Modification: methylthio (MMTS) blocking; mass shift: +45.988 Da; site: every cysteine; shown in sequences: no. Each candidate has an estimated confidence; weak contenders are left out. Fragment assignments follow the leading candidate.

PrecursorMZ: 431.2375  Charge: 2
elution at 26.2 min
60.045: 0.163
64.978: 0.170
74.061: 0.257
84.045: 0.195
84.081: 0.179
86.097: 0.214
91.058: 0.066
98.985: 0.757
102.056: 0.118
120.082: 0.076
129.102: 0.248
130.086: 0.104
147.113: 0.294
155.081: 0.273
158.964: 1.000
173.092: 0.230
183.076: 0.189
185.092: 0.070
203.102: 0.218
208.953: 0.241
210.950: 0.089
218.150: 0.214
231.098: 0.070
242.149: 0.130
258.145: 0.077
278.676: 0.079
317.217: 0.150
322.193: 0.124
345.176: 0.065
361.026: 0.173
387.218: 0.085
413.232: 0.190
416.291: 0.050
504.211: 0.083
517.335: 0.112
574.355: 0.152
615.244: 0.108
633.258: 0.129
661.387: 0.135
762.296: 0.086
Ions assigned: {"60.045": "immonium S", "74.061": "immonium T", "84.045": "immonium E-H2O", "84.081": "immonium K-NH3", "102.056": "a(1)", "129.102": "y(1)-H2O", "130.086": "y(1)-NH3", "147.113": "y(1)", "173.092": "a(2)", "183.076": "b(2)-H2O", "218.150": "y(2)", "258.145": "internal-GTV", "278.676": "y(6)-H2O²⁺", "317.217": "y(3)", "322.193": "y(7)-H2O²⁺", "345.176": "internal-SGTV", "416.291": "y(4)", "517.335": "y(5)", "574.355": "y(6)", "661.387": "y(7)"}
Suggested sequence: EASGTVVAK
ID confidence: 0.99
Modifications: none
Chemical formula: C36H64N10O14
Calculated mass: 860.4603 Da
Precursor mass error: +0.1 ppm
Bonds covered: 7 of 8
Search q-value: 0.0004
Protein: Probable quinone oxidoreductase (ZTA1, P38230)
Organism: Saccharomyces cerevisiae
Precursor neutral mass: 860.460 Da

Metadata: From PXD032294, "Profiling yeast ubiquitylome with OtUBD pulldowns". Sampled organism(s): Saccharomyces cerevisiae. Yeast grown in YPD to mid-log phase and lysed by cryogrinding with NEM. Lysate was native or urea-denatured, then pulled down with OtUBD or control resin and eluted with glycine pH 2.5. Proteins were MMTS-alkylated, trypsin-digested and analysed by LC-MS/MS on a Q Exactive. Proteins were proteolysed with trypsin. Instrument | Q Exactive.